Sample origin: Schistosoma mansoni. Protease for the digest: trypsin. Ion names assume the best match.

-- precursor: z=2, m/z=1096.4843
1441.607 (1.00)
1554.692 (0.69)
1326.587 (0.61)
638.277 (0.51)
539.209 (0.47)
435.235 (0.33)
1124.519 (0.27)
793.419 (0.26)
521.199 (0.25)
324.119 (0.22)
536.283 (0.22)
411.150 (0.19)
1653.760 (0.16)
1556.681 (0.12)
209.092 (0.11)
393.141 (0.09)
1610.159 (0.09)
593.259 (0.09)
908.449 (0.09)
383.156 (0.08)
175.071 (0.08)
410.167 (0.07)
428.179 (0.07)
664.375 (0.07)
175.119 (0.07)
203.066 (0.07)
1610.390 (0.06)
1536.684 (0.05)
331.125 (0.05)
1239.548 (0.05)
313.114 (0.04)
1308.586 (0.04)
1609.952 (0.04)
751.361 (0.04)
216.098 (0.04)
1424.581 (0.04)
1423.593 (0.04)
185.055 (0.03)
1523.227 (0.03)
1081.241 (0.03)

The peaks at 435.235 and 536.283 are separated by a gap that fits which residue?
The distance between the peaks is 101.048, which fits the residue mass of threonine (T), 101.048.

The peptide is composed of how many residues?
19 residues in total.

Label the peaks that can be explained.
175.119	y1
435.235	y3
536.283	y4
664.375	y5
793.419	y6
908.449	y7
1124.519	y9
1239.548	y10
1326.587	y11
1441.607	y12
1554.692	y13
1653.760	y14
209.092	b2
324.119	b3
411.150	b4
539.209	b5
638.277	b6
751.361	b7
1423.593	y12-H2O
1424.581	y12-NH3
1536.684	y13-H2O
393.141	b4-H2O
521.199	b5-H2O
383.156	a4
175.071	int(DS-CO)
185.055	int(DS-H2O)
203.066	int(DS)
216.098	int(SQ)
313.114	int(DSQ-H2O)
331.125	int(DSQ)
428.179	int(PDSQ)

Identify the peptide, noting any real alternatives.
1) [Gln->pyro-Glu]-QPDSQVIDSDSEDEKTPYR [0.99]

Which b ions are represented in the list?
b2, b3, b4, b5, b6 and b7.

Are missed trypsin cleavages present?
1 missed, following K15.

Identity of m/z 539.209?
m/z 539.209 is assigned as b5, that is, the first 5 residues (QPDSQ), charge 1+.

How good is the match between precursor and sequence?
The theoretical m/z is 1096.4849, which gives an error of -0.6 ppm.